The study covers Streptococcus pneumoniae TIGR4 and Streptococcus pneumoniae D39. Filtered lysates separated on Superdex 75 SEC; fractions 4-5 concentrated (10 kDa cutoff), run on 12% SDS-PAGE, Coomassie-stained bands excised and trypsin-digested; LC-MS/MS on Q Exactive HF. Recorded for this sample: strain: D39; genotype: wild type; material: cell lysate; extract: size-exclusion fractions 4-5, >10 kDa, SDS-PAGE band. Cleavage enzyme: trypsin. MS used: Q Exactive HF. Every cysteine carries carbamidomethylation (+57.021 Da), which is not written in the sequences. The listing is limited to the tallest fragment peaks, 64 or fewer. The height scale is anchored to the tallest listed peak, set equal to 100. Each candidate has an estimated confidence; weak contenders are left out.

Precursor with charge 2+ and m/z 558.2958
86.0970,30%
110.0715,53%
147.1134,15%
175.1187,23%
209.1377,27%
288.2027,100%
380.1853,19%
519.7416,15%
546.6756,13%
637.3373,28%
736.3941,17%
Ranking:
1) LEHVAYDIR	almost certain
PTMs: none
Formula: C50H78N14O15
Error: -0.1 ppm
Source protein: alanine transaminase (SPD_1791, A0A0H2ZPC0)
Location: 10-18
Species: Streptococcus pneumoniae
Observed mass: 1114.577 Da
What each peak is:
y1 175.1187
y2 288.2027
y5 637.3373
y6 736.3941
b3 380.1853
imm. L/I 86.0970
imm. H 110.0715